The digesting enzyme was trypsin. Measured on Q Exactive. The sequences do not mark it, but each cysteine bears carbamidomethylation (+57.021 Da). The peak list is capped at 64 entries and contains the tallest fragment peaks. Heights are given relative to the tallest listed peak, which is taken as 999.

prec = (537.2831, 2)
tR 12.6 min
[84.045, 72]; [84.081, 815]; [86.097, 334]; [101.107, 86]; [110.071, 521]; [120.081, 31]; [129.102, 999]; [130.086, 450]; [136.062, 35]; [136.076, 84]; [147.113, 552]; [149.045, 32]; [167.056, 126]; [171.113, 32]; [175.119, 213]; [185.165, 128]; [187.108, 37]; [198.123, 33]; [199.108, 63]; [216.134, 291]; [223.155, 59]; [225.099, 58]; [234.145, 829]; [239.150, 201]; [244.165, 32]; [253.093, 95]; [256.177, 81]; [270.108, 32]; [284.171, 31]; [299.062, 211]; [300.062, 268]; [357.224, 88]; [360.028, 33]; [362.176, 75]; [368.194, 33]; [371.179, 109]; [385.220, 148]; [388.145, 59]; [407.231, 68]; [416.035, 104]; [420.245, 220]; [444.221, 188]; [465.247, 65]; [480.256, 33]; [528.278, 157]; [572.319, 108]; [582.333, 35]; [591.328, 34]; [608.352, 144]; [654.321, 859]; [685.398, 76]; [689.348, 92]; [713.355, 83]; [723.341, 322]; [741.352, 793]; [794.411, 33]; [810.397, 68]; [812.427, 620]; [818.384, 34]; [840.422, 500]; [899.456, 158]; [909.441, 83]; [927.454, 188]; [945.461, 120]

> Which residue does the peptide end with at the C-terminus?
Lysine (K).

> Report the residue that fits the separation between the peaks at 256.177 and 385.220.
The difference is 129.043, which corresponds to glutamate (E), residue mass 129.043.

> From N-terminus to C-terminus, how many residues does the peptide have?
It contains 10 residues.

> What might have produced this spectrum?
VREPGDSVSK
Reliability: confident
Other candidates: nothing close

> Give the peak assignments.
E-H2O immonium 84.045; K-NH3 immonium 84.081; K immonium 101.107; y1-H2O 129.102; y1-NH3 130.086; y1 147.113; int. SV 187.108; y2-H2O 216.134; y2 234.145; b2-NH3 239.150; b2 256.177; int. PGD 270.108; a3 357.224; b7-H2O^2 362.176; b3-NH3 368.194; b7^2 371.179; b3 385.220; y4 420.245; b4-NH3 465.247; precursor-H2O^2 528.278; b6 654.321; y7 689.348; a7 713.355; b7-H2O 723.341; b7 741.352; a8 812.427; y8 818.384; b8 840.422; a9 899.456; b9-H2O 909.441; b9 927.454

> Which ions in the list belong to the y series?
y1, y2, y4, y7 and y8.

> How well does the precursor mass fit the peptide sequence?
The calculated m/z is 537.2829, so the error is +0.3 ppm.